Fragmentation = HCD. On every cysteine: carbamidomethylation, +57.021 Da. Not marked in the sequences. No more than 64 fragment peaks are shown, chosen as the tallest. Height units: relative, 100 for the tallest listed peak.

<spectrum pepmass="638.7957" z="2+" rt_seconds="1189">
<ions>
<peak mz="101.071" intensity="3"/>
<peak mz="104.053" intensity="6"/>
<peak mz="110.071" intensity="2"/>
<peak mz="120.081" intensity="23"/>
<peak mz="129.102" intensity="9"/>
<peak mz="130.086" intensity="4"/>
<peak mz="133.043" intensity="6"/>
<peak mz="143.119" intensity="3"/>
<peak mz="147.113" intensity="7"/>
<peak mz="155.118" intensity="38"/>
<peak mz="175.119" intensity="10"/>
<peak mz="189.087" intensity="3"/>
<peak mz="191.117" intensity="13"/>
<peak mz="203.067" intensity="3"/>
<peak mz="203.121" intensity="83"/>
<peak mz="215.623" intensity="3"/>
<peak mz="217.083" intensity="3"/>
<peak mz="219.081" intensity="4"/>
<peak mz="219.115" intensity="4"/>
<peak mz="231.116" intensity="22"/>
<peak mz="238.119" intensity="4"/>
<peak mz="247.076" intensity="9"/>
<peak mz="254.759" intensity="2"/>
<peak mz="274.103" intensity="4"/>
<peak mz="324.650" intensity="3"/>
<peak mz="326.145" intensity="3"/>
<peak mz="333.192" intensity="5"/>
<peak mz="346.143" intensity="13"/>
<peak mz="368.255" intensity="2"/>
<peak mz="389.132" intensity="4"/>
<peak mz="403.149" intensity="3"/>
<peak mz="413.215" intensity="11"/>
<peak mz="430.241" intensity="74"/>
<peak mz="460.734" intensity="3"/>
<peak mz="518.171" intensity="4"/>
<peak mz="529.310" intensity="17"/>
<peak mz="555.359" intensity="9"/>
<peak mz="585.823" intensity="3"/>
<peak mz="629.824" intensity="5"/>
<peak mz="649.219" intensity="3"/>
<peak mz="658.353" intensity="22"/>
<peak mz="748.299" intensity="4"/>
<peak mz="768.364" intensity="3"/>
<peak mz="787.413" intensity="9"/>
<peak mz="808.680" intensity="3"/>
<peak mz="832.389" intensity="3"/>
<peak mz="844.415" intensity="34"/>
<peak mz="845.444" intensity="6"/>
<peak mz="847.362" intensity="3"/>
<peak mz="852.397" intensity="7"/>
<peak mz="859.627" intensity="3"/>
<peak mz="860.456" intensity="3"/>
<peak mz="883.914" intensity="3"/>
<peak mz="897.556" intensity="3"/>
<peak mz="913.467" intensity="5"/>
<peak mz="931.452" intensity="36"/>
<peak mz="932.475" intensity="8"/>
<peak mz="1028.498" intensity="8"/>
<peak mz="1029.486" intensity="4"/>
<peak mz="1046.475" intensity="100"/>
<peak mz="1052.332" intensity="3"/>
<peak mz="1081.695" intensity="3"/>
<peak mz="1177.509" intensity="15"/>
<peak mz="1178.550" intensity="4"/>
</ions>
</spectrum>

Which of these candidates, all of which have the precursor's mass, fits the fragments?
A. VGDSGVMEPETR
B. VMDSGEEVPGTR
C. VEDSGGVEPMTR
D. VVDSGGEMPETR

Final answer: B, VMDSGEEVPGTR.

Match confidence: 99%
Ions assigned:
ion	m/z
Imm-M	104.053
y1	175.119
int(DS)	203.067
a2	203.121
int(MD-CO)	219.081
b2	231.116
int(MD)	247.076
int(SGE)	274.103
y3	333.192
b3	346.143
int(DSGE)	389.132
int(SGEE)	403.149
y4-NH3	413.215
y4	430.241
y5	529.310
y6	658.353
y8	844.415
b8	847.362
y9	931.452
y10	1046.475
y11	1177.509